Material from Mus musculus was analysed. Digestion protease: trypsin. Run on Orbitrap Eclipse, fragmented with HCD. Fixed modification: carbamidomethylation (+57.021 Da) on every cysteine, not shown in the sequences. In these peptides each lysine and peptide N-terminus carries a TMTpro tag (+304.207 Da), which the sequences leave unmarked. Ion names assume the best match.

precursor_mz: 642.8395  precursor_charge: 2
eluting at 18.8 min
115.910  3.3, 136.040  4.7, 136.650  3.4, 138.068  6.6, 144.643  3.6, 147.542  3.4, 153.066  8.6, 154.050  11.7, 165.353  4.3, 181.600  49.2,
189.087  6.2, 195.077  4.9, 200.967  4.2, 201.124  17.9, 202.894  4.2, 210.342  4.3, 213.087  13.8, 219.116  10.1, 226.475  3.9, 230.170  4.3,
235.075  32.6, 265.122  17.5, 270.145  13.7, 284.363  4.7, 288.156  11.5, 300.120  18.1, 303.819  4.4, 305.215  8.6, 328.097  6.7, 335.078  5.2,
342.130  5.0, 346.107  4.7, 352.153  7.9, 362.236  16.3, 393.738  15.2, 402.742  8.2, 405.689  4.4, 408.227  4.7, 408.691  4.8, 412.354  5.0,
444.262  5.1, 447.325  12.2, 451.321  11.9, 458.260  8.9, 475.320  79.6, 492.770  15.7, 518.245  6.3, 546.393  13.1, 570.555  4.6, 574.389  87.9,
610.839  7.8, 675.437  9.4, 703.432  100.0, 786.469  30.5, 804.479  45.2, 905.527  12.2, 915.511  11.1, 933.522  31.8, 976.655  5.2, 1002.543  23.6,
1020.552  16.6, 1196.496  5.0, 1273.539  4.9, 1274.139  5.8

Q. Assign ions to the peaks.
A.
* 265.122 = y2 +M(+15.99)V
* 352.153 = y3 +S
* 362.236 = b1 +G
* 475.320 = b2 +L
* 574.389 = b3 +V
* 703.432 = b4 +E
* 804.479 = b5 +T
* 933.522 = b6 +E
* 1020.552 = b7 +S
* 201.124 = y2-CH4SO
* 288.156 = y3-CH4SO
* 518.245 = y5-CH4SO
* 786.469 = b5-H2O
* 915.511 = b6-H2O
* 1002.543 = b7-H2O
* 447.325 = a2
* 546.393 = a3
* 675.437 = a4
* 905.527 = a6
* 610.839 = p-CH4SO 2+
* 235.075 = int SM(+15.99)
* 305.215 = whole tag

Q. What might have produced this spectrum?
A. GLVETESM(+15.99)V
Probability correct: 0.99

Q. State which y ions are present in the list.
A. y2 and y3.

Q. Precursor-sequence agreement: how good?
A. By calculation the m/z is 642.8375, which means an error of +3.2 ppm.